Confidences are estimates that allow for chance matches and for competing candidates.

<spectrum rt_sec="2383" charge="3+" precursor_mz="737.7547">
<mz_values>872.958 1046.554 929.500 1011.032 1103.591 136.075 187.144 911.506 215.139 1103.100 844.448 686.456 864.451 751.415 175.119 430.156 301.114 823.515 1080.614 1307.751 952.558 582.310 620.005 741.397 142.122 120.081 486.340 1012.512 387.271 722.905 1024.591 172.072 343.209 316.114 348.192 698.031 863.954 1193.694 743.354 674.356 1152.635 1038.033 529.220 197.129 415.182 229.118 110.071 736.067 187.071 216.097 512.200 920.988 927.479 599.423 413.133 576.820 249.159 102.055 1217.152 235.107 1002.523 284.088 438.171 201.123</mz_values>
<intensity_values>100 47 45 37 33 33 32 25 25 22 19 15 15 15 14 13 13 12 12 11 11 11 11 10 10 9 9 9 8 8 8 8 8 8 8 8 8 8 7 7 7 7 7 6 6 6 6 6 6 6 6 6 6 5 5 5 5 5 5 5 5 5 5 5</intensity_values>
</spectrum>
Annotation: 175.119 y1; 343.209 y3; 741.397 y7; 911.506 y9; 1024.591 y10; 215.139 b2; 197.129 b2-H2O; 187.144 a2; 120.081 immonium F
Top hit: ITPLKDATFSILGLNNGIAPR - probable
Theoretical neutral mass: 2210.2423 Da
Precursor mass error: -0.0 ppm
Matched intensity: 16%
Backbone bonds with an ion: 6 of 20
Taxon: Akkermansia muciniphila
Measured neutral mass: 2210.242 Da
Probable co-eluting peptide: LTNGEEVIAYIGGEGHNLQEHSIVLVR (4+, m/z 737.64): 387.271 y3; 486.340 y4; 599.423 y5; 686.456 y6; 743.354 b7; 823.515 y7; 927.479 b9; 952.558 y8; 1080.614 y9; 1193.694 y10; 1307.751 y11

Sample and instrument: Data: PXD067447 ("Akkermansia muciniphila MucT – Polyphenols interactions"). The sample comes from Akkermansia muciniphila ATCC BAA-835. Recorded for this sample: strain: MucT (ATCC BAA-835); material: cells; medium: basal medium; treatment: vehicle control; time: 21 h. Enzymatic digestion was performed using trypsin. Spectra from Orbitrap Exploris 480, fragmentation method HCD.